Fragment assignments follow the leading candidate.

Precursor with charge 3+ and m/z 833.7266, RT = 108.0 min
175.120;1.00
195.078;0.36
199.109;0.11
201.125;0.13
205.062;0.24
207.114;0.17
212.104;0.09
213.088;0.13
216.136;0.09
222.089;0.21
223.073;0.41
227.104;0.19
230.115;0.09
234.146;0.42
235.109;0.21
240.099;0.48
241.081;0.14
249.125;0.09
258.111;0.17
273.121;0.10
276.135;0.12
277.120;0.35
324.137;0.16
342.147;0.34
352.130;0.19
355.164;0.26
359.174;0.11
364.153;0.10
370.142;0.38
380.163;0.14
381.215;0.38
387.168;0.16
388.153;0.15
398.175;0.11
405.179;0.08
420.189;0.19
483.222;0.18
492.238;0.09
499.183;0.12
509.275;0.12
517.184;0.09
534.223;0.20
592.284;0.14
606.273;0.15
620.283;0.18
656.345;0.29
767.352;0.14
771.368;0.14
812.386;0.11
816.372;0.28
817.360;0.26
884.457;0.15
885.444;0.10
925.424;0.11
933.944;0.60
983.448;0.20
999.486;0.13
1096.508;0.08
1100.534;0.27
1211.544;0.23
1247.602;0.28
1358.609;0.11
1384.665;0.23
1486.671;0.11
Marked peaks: 216.136: y2-18, 230.115: a2, 234.146: y2, 240.099: b2-18, 241.081: b2-17, 258.111: b2, 355.164: internal PEQ, 364.153: internal SFE, 381.215: y3, 387.168: b3-18, 388.153: b3-17, 405.179: b3, 483.222: internal PEQQ, 509.275: y4, 534.223: b4, 620.283: internal PEQQH, 656.345: y5, 767.352: internal PEQQHF, 771.368: y6, 812.386: y13-17^2, 884.457: y7, 925.424: y15-17^2, 933.944: y15^2, 999.486: y8, 1100.534: y9, 1247.602: y10, 1384.665: y11
ID: [+42.0106]-QSFEVPEQQHFTDLDFQFSK
Confidence: strong
Mods: acetylation on the N-terminus; Formula: C114H159N27O37; Monoisotopic mass: 2498.1390 Da; Explained intensity: 43%; Cleavages seen: 14 of 19; Source protein: Egg-specific protein (693022, Q17219); Protein's organism: Bombyx mori; Measured neutral mass: 2498.158 Da

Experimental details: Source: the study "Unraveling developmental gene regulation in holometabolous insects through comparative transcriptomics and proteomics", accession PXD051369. This sample is of Bombyx mori origin. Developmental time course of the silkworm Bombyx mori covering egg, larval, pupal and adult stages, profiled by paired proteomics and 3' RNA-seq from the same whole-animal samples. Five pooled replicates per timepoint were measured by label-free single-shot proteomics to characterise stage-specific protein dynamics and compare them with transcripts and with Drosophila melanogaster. The protein sample was treated with trypsin for digestion. Instrument: Orbitrap Exploris 480, HCD.